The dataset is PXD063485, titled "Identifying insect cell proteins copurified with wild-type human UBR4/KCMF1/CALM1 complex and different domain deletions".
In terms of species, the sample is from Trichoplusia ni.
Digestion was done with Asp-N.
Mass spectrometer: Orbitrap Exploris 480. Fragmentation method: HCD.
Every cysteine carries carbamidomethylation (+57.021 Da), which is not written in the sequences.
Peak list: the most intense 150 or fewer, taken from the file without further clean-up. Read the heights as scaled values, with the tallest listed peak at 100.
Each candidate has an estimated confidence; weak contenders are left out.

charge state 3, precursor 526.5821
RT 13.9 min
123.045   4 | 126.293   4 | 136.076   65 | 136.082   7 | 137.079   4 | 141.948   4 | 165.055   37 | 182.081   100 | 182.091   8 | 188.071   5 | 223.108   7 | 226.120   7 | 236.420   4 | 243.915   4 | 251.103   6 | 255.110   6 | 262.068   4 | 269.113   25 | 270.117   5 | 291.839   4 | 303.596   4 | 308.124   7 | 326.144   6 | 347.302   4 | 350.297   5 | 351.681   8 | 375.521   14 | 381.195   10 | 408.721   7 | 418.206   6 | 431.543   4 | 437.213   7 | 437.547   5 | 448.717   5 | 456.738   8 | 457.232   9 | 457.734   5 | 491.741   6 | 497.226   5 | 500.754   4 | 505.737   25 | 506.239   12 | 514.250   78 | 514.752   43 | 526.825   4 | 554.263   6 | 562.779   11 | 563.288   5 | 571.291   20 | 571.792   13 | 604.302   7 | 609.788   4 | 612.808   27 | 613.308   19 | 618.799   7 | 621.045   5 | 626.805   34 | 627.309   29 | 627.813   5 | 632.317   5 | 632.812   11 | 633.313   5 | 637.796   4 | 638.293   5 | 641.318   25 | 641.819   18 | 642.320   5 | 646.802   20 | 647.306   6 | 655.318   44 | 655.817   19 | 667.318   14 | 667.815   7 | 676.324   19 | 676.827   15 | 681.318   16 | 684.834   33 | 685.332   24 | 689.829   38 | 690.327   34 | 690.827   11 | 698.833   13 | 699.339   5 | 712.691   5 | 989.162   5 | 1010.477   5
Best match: DRHRHPNNPQGSY [0.99]
Modified residues: none | Elemental formula: C65H96N26O21 | Precursor error: +0.1 ppm | Share of listed intensity explained: 59% | Cleavages seen: 7 of 12 | Species: Trichoplusia ni | Precursor neutral mass: 1576.724 Da
Explained peaks:
imm Y 136.076
imm Y isotope 137.079
y1 182.081
int. PQ 226.120
y2-H2O 251.103
b2-NH3 255.110
y2 269.113
y2 isotope 270.117
y3-H2O 308.124
int. PNN 326.144
b5 2+ 351.681
a3 381.195
b7-NH3 2+ 448.717
b7 2+ 457.232
b7 2+ isotope 457.734
b8-NH3 2+ 505.737
b8-NH3 2+ isotope 506.239
b8 2+ 514.250
b8 2+ isotope 514.752
b9-NH3 2+ 554.263
b9 2+ 562.779
b10 2+ 626.805
b10 2+ isotope 627.309
b10 2+ 2nd isotope 627.813
b11-NH3 2+ 646.802
b11-NH3 2+ isotope 647.306
b11 2+ 655.318
b11 2+ isotope 655.817
b12-H2O 2+ 689.829
b12-H2O 2+ isotope 690.327
b12-H2O 2+ 2nd isotope 690.827
b12 2+ 698.833
b12 2+ isotope 699.339
b8-NH3 1010.477